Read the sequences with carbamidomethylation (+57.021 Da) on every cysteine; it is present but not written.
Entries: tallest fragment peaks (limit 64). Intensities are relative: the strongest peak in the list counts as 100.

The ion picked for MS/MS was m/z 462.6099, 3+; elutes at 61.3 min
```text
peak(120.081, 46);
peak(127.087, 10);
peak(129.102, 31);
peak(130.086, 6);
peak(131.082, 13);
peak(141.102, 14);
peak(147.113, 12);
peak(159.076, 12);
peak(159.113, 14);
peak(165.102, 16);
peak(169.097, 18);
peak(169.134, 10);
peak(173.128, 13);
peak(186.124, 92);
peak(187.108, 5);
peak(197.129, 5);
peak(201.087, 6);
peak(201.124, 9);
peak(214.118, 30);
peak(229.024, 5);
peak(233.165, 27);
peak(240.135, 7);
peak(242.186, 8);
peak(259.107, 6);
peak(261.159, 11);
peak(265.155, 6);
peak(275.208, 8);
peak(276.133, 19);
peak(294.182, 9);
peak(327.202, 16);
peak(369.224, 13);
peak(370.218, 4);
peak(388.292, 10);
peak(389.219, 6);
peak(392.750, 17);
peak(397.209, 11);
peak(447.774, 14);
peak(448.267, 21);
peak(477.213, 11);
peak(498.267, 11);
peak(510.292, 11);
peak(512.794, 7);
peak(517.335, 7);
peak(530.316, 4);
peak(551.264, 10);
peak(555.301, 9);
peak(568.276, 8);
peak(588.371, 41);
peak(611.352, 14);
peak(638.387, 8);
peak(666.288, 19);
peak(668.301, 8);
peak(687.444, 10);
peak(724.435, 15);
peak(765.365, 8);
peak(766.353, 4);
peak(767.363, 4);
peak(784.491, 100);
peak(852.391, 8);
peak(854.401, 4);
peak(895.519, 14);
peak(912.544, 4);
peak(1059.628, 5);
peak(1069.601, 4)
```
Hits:
#1 NVIFQPVAELKK - confident, 99%
Modifications: none
Intensity explained: 67%
Backbone bonds with an ion: 10 of 11
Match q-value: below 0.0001
Taxon: Homo sapiens
Order not fixed by the main ion series: N1-V2
Annotation: 120.081 is imm F; 129.102 is y1-H2O; 130.086 is y1-NH3; 147.113 is y1; 169.134 is int. PV-CO; 186.124 is a2; 197.129 is int. PV; 201.087 is int. AE; 214.118 is b2; 233.165 is int. IF-CO; 242.186 is int. LK; 261.159 is int. IF; 275.208 is y2; 276.133 is int. FQ; 327.202 is b3; 388.292 is y3; 389.219 is int. IFQ; 392.750 is y7++; 397.209 is int. PVAE; 447.774 is y8-H2O++; 448.267 is y8-NH3++; 510.292 is int. PVAEL; 517.335 is y4; 530.316 is y9++; 588.371 is y5; 611.352 is b11-H2O++; 638.387 is int. PVAELK; 687.444 is y6; 784.491 is y7; 895.519 is y8-NH3; 912.544 is y8; 1059.628 is y9

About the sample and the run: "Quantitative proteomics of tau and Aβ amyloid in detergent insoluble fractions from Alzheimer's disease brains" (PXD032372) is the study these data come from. Organism of origin: Homo sapiens. Sample details: material: frontal cortex; clinical group: Alzheimer's disease. Enzymatic digestion was performed using trypsin. Fragment spectra were generated by HCD and measured on Orbitrap Eclipse.